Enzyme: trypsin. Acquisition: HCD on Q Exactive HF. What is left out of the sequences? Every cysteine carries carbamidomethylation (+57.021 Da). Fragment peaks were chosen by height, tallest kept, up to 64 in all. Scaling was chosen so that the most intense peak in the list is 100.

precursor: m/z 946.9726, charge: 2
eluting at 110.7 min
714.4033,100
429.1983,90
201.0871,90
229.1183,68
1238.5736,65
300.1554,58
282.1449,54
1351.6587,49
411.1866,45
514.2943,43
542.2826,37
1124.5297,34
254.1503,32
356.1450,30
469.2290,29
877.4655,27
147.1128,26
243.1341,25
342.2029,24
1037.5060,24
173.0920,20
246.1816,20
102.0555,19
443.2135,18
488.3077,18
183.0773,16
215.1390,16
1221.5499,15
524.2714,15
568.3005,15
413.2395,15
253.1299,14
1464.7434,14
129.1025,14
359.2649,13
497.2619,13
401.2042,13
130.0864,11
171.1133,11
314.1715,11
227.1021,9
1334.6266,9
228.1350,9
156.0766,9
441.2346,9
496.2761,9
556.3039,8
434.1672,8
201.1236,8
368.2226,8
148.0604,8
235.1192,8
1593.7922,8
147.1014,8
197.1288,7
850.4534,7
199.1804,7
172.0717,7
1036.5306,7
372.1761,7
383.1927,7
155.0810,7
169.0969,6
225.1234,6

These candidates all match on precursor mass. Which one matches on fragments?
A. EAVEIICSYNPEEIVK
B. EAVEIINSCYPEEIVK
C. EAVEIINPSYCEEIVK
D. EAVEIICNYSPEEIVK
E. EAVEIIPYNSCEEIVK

Candidate B.

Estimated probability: 0.99
Annotated peaks:
m/z 714.4033: y6
m/z 429.1983: b4
m/z 201.0871: b2
m/z 229.1183: internal VE
m/z 1238.5736: y10
m/z 300.1554: b3
m/z 282.1449: b3-H2O
m/z 1351.6587: y11
m/z 411.1866: b4-H2O
m/z 542.2826: b5
m/z 1124.5297: y9
m/z 356.1450: internal PEE
m/z 469.2290: internal PEEI
m/z 877.4655: y7
m/z 147.1128: y1
m/z 243.1341: internal EI
m/z 342.2029: internal VEI
m/z 1037.5060: y8
m/z 173.0920: a2
m/z 246.1816: y2
m/z 102.0555: a1
m/z 488.3077: y4
m/z 183.0773: b2-H2O
m/z 215.1390: internal EI-CO
m/z 1221.5499: y10-NH3
m/z 524.2714: b5-H2O
m/z 568.3005: internal PEEIV
m/z 413.2395: internal AVEI
m/z 1464.7434: y12
m/z 129.1025: y1-H2O
m/z 359.2649: y3
m/z 401.2042: a4
m/z 130.0864: y1-NH3
m/z 171.1133: internal AV
m/z 227.1021: internal PE
m/z 1334.6266: y11-NH3
m/z 228.1350: internal IN
m/z 201.1236: internal VE-CO
m/z 1593.7922: y13
m/z 372.1761: internal EEI
m/z 225.1234: internal EI-H2O